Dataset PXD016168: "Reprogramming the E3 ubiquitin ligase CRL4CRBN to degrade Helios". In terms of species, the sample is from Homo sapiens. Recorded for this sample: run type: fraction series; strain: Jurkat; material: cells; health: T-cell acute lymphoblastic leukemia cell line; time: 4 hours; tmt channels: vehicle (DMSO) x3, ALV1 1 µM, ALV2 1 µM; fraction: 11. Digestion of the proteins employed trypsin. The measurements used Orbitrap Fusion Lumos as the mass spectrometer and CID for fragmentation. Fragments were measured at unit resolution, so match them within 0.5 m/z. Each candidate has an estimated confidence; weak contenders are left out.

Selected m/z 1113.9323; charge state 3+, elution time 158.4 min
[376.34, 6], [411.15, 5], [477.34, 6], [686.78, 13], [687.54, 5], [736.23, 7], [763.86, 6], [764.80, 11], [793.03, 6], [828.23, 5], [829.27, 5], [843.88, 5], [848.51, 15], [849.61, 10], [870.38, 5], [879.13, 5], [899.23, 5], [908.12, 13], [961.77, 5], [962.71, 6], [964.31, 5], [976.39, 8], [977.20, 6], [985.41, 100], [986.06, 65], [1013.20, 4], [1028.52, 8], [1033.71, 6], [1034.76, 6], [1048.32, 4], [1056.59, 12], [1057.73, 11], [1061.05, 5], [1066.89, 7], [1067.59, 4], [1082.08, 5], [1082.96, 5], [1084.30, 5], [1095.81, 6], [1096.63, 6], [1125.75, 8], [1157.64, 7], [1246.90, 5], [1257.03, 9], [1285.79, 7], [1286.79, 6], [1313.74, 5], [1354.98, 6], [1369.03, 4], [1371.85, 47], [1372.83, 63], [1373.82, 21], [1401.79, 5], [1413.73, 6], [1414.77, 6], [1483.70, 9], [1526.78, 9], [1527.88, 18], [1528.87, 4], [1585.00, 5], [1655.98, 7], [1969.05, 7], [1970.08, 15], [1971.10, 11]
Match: [+229.1629]-VQDGEAGGITQQIGATNVPLEAINEQTK[+229.1629]
Match probability: 99%
Formula: C137[13C]8H241N37[15N]2O50
Error: +0.8 ppm
Explained intensity: 40%
Backbone bonds with an ion: 12 of 27
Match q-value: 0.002
Protein: Eukaryotic translation initiation factor 5B (EIF5B, O60841)
Protein's organism: Homo sapiens
Identified fragments:
- y1, 376.34
- y2, 477.34
- y10++, 686.78
- y5, 848.51
- y5 iso1, 849.61
- y14++, 879.13
- y16++, 964.31
- b18++, 985.41
- b19++, 1033.71
- b9, 1056.59
- b10, 1157.64
- b23++, 1246.90
- b11, 1285.79
- b11 iso1, 1286.79
- y10, 1371.85
- b12, 1413.73
- b12 iso1, 1414.77
- b13, 1526.78
- y12, 1585.00
- b18, 1969.05